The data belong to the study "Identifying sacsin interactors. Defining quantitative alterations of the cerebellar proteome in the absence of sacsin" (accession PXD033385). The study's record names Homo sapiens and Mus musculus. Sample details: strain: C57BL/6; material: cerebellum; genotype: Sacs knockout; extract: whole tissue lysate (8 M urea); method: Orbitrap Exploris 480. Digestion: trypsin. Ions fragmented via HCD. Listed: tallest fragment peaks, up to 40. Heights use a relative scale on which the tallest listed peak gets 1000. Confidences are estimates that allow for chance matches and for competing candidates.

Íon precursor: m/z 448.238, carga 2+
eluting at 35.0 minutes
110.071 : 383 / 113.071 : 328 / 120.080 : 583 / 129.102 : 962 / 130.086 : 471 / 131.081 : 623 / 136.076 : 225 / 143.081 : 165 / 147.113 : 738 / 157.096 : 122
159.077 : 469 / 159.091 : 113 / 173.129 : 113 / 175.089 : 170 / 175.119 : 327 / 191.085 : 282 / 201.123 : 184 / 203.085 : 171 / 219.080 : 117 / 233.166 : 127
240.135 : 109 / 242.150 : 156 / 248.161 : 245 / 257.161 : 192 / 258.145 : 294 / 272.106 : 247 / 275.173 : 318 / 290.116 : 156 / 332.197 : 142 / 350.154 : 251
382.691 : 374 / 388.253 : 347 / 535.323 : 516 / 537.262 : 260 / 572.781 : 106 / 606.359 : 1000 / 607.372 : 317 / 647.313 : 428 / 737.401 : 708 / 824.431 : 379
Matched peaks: [(147.113, "y1"), (275.173, "y2"), (388.253, "y3"), (535.323, "y4"), (606.359, "y5"), (737.401, "y6"), (824.431, "y7"), (159.077, "b2"), (290.116, "b3"), (129.102, "y1-H2O"), (130.086, "y1-NH3"), (257.161, "y2-H2O"), (258.145, "y2-NH3"), (272.106, "b3-H2O"), (131.081, "a2"), (175.089, "internal MA-CO"), (191.085, "internal SM-CO"), (203.085, "internal MA"), (219.080, "internal SM"), (242.150, "internal LQ"), (332.197, "internal AFL"), (350.154, "internal MAF"), (120.080, "Imm-F")]
Call: ASMAFLQK, very high, 99%
Modifications: none
Matched intensity: 70%
Bond coverage: 7 of 7
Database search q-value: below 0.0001
Source protein: Platelet-activating factor acetylhydrolase (Pla2g7, Q60963)
Residues: 386-393
Taxon: Mus musculus
Order not shown by the fragments: none